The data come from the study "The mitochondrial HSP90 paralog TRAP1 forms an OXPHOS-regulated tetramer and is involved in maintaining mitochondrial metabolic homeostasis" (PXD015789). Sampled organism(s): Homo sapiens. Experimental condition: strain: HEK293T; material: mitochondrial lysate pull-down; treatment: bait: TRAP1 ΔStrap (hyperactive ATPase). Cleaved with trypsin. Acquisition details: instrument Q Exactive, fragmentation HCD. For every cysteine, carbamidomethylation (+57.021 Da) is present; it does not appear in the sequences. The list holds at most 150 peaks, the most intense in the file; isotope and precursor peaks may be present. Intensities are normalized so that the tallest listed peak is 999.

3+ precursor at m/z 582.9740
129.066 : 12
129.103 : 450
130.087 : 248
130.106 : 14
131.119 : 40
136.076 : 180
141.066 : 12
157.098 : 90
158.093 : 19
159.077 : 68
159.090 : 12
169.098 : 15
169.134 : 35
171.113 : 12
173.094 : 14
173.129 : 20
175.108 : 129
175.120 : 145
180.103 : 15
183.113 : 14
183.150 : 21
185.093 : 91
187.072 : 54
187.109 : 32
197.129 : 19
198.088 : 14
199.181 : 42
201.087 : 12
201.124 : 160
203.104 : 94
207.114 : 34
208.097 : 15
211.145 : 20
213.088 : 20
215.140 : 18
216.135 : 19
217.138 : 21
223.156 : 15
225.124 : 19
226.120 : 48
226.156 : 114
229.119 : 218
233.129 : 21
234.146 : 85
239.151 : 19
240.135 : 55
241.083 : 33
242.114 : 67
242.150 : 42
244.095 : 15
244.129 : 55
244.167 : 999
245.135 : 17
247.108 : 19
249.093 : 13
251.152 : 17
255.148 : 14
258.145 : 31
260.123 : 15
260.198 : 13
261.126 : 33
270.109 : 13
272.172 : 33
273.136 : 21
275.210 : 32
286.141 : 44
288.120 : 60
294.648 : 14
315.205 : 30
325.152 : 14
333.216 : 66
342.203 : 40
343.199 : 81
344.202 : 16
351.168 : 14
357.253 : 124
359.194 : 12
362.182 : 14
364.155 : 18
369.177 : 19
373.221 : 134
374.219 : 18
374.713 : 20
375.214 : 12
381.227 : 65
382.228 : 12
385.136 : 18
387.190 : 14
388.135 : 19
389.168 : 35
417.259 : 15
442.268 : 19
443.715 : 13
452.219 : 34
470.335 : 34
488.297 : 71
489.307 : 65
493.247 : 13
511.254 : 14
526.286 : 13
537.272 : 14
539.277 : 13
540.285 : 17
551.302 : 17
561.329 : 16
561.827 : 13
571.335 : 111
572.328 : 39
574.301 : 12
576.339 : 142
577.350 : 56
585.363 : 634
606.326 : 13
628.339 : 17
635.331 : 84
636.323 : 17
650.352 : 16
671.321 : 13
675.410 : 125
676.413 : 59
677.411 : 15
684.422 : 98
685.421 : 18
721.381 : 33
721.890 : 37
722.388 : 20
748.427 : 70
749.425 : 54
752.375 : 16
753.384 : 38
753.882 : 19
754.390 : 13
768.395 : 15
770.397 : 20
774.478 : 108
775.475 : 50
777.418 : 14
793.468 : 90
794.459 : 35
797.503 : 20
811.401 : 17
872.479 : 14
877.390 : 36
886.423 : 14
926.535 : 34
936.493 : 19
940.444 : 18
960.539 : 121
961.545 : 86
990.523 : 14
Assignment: IQKEEEEILM(ox)ANKR (strong, 90%)
Molecular formula: C73H127N21O26S
Theoretical neutral mass: 1745.8982 Da
Share of listed intensity explained: 11%
From protein: Angiomotin (AMOT, Q4VCS5)
Position in protein: 727-740
Organism: Homo sapiens
Order not shown by the fragments: I1-Q2, K3-E5, N12-K13
Peaks accounted for: y(1) +R (175.120) | y(3) +NK (417.259) | y(4) +A (488.297) | y(5) +M(ox) (635.331) | y(6) +L (748.427) | y(6)^2+ (374.713) | y(12)^2+ (753.384) | b(2) +IQ (242.150) | b(5) +KEE (628.339) | b(7) +EE (886.423) | b(7)^2+ (443.715) | y(1)-NH3 (158.093) | y(5)-CH4SO (571.335) | y(6)-CH4SO (684.422) | y(7)-CH4SO (797.503) | y(9)-H2O^2+ (551.302) | b(2)-NH3 (225.124) | y(6)^2+ 13C (375.214) | y(6)-CH4SO 13C (685.421) | y(6) 13C (749.425) | y(12)^2+ 13C (753.882) | y(12)^2+ 13C2 (754.390)